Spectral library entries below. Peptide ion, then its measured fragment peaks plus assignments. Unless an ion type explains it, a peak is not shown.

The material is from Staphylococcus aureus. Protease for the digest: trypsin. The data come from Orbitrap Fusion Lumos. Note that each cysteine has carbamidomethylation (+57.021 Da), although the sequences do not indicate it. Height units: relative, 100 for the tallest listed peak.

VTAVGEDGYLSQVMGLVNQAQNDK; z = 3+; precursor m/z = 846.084
- 129.102 (17) [y1-H2O]
- 136.075 (17) [immonium Y]
- 147.112 (9) [y1]
- 173.128 (10) [a2]
- 183.112 (20) [b2-H2O]
- 201.122 (18) [b2]
- 244.165 (35) [a3]
- 254.149 (29) [b3-H2O]
- 272.160 (14) [b3]
- 302.152 (10) [internal-MGL]
- 315.165 (12) [internal-SQV]
- 343.161 (100) [y6-H2O++]
- 371.224 (11) [b4]
- 376.182 (16) [y3]
- 486.227 (16) [y4-H2O]
- 487.210 (13) [y4-NH3]
- 504.243 (16) [y4]
- 575.278 (34) [y5]
- 817.381 (79) [y7]
- 892.409 (39) [b9]
- 916.448 (40) [y8]
- 1005.486 (15) [b10]
- 1086.557 (96) [y10]
Est. probability: 0.99